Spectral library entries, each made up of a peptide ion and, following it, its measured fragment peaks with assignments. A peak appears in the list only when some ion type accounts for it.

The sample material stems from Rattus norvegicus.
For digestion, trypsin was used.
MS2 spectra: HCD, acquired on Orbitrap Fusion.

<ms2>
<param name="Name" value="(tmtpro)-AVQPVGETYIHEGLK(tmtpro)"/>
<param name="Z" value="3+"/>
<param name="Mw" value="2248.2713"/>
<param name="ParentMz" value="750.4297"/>
<ms2>
<p MZ="136.076" rel="195" ion="Imm-Y"/>
<p MZ="169.134" rel="138" ion="internal-PV-CO"/>
<p MZ="197.129" rel="59" ion="internal-PV"/>
<p MZ="239.114" rel="59" ion="internal-HE-CO"/>
<p MZ="251.150" rel="55" ion="internal-IH"/>
<p MZ="254.150" rel="80" ion="internal-PVG"/>
<p MZ="267.109" rel="120" ion="internal-HE"/>
<p MZ="270.109" rel="76" ion="internal-GET-H2O"/>
<p MZ="288.119" rel="49" ion="internal-GET"/>
<p MZ="305.215" rel="159" ion="cleaved tag"/>
<p MZ="348.257" rel="51" ion="a1"/>
<p MZ="376.252" rel="294" ion="b1"/>
<p MZ="383.193" rel="85" ion="internal-PVGE"/>
<p MZ="437.215" rel="52" ion="internal-IHEG"/>
<p MZ="444.267" rel="220" ion="y5++"/>
<p MZ="451.320" rel="418" ion="y1"/>
<p MZ="475.320" rel="332" ion="b2"/>
<p MZ="484.240" rel="33" ion="internal-PVGET"/>
<p MZ="500.809" rel="41" ion="y6++"/>
<p MZ="564.404" rel="81" ion="y2"/>
<p MZ="575.384" rel="56" ion="a3"/>
<p MZ="603.379" rel="999" ion="b3"/>
<p MZ="621.426" rel="566" ion="y3"/>
<p MZ="732.458" rel="84" ion="y4-H2O"/>
<p MZ="771.506" rel="38" ion="a5"/>
<p MZ="799.500" rel="242" ion="b5"/>
<p MZ="814.935" rel="57" ion="b12++"/>
<p MZ="823.958" rel="45" ion="y12++"/>
<p MZ="843.444" rel="42" ion="b13++"/>
<p MZ="856.522" rel="48" ion="b6"/>
<p MZ="879.478" rel="35" ion="y13-NH3++"/>
<p MZ="887.527" rel="307" ion="y5"/>
<p MZ="899.986" rel="35" ion="b14++"/>
<p MZ="985.564" rel="92" ion="b7"/>
<p MZ="1000.611" rel="55" ion="y6"/>
<p MZ="1068.601" rel="73" ion="b8-H2O"/>
<p MZ="1086.612" rel="99" ion="b8"/>
<p MZ="1231.665" rel="43" ion="b9-H2O"/>
<p MZ="1249.675" rel="108" ion="b9"/>
<p MZ="1362.757" rel="90" ion="b10"/>
<p MZ="1646.906" rel="47" ion="y12"/>
</ms2>
</ms2>
P(correct): 0.99

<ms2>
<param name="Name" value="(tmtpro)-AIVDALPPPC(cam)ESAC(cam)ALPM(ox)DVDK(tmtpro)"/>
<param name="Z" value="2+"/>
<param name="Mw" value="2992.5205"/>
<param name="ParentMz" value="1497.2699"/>
<ms2>
<p MZ="258.090" rel="28" ion="internal-PC(cam)"/>
<p MZ="305.214" rel="107" ion="cleaved tag"/>
<p MZ="348.256" rel="99" ion="a1"/>
<p MZ="355.143" rel="30" ion="internal-PPC(cam)"/>
<p MZ="376.251" rel="507" ion="b1"/>
<p MZ="451.319" rel="336" ion="y1"/>
<p MZ="452.195" rel="29" ion="internal-PPPC(cam)"/>
<p MZ="461.340" rel="96" ion="a2"/>
<p MZ="484.185" rel="58" ion="internal-PPC(cam)E"/>
<p MZ="489.335" rel="415" ion="b2"/>
<p MZ="560.410" rel="35" ion="a3"/>
<p MZ="566.346" rel="105" ion="y2"/>
<p MZ="581.238" rel="59" ion="internal-PPPC(cam)E"/>
<p MZ="588.404" rel="211" ion="b3"/>
<p MZ="665.415" rel="127" ion="y3"/>
<p MZ="668.271" rel="29" ion="internal-PPPC(cam)ES"/>
<p MZ="703.430" rel="802" ion="b4"/>
<p MZ="746.472" rel="65" ion="a5"/>
<p MZ="774.467" rel="999" ion="b5"/>
<p MZ="780.441" rel="46" ion="y4"/>
<p MZ="859.556" rel="130" ion="a6"/>
<p MZ="887.551" rel="598" ion="b6"/>
<p MZ="960.531" rel="438" ion="y6-CH4SO"/>
<p MZ="973.468" rel="60" ion="y15-CH4SO++"/>
<p MZ="984.604" rel="47" ion="b7"/>
<p MZ="1005.468" rel="34" ion="y15++"/>
<p MZ="1021.996" rel="60" ion="y16-CH4SO++"/>
<p MZ="1022.494" rel="93" ion="y16-CH4SO++ isotope"/>
<p MZ="1024.529" rel="215" ion="y6"/>
<p MZ="1053.992" rel="36" ion="y16++"/>
<p MZ="1073.614" rel="58" ion="y7-CH4SO"/>
<p MZ="1137.612" rel="25" ion="y7"/>
<p MZ="1144.655" rel="27" ion="y8-CH4SO"/>
</ms2>
</ms2>
P(correct): 0.99